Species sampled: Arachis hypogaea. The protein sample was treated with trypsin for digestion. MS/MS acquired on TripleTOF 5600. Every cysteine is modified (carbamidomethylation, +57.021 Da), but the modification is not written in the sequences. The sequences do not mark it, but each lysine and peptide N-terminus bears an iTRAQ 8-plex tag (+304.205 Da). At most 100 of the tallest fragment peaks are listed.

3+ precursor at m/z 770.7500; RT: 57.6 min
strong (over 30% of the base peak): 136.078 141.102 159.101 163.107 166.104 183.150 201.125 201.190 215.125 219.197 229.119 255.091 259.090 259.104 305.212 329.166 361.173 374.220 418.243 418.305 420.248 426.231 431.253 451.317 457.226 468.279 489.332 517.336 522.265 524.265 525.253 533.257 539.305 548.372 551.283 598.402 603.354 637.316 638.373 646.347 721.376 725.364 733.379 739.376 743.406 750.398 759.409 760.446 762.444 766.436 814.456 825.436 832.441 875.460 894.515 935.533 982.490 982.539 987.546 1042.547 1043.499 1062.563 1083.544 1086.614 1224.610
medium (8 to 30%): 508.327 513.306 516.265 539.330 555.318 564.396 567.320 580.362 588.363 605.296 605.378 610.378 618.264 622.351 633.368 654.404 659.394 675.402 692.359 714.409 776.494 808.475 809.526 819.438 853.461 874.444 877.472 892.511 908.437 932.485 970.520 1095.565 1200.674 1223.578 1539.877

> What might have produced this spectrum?
1. YAVQTDIEVLDLLDTAAR - 0.99

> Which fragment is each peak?
159.10 y(3) 2+; 418.24 y(4); 533.26 y(5); 646.35 y(6); 987.55 y(9); 1086.61 y(10); 468.28 b(1); 539.31 b(2); 638.37 b(3); 766.44 b(4); 970.52 y(9)-NH3; 877.47 y(16)-H2O 2+; 610.38 a(3); 136.08 immonium Y; 305.21 tag ion